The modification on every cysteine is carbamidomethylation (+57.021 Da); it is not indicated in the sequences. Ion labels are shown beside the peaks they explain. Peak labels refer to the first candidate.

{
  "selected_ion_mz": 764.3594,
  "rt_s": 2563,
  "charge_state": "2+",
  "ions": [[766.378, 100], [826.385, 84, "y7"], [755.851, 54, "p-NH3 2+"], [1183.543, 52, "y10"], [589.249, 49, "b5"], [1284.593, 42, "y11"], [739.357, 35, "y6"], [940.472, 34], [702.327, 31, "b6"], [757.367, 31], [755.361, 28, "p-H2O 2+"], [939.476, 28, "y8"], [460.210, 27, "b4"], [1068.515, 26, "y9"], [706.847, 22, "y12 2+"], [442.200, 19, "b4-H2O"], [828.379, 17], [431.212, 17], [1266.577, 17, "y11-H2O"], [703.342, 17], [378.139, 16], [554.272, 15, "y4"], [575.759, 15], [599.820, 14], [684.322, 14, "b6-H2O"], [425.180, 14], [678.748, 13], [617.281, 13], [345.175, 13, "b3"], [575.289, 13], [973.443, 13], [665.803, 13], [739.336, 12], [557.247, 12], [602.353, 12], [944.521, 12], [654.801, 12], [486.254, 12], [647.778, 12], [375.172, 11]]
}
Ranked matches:
  DKTDEISNAFMT(+27.99)K, 85%
Mods: formylation on T12
Elemental formula: C64H102N16O25S
Calculated mass: 1526.6923 Da
Error: +7.8 ppm
Matched intensity: 56%
Cleavages seen: 8 of 12
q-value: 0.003
Stretches of unproven order: N8-A9, F10-K13

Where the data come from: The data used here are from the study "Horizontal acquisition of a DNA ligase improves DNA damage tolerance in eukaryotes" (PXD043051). The sample was taken from Adineta vaga. Recorded for this sample: material: whole animal soluble protein extract. Digestion: trypsin. Recorded on timsTOF Pro.